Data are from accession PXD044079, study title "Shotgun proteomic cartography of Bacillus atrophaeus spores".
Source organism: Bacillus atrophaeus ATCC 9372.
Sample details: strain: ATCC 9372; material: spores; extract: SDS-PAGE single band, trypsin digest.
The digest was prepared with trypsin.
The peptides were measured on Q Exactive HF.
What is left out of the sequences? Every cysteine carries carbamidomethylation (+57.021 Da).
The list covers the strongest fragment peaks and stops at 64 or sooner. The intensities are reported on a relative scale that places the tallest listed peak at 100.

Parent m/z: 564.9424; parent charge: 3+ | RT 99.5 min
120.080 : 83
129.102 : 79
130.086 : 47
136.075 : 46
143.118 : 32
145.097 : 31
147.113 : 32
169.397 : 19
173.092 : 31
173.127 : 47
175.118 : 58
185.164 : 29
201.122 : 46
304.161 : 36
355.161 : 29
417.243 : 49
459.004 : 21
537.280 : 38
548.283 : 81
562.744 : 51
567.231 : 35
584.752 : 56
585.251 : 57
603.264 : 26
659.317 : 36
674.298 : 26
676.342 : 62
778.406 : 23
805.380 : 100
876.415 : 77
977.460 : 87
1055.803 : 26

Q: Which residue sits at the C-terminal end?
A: That is arginine (R).

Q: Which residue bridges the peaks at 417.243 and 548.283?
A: The separation is 131.040, consistent with methionine (M) at residue mass 131.040.

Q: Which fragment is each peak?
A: 805.380 = y6, 977.460 = y8, 548.283 = y4, 876.415 = y7, 676.342 = y5, 175.118 = y1, 585.251 = b6-H2O, 417.243 = y3, 659.317 = y5-NH3, 304.161 = y2, 173.092 = TA internal, 145.097 = TA-CO internal, 603.264 = b6

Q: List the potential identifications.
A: TTEGDVITAEQMLER
How sure: 99%

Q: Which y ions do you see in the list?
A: y1, y2, y3, y4, y5, y6, y7 and y8.

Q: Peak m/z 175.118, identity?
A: m/z 175.118, ion y1, the last residue (R), charge 1+.

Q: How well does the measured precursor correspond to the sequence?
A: Error in ppm: +1.0 (calculated m/z 564.9418).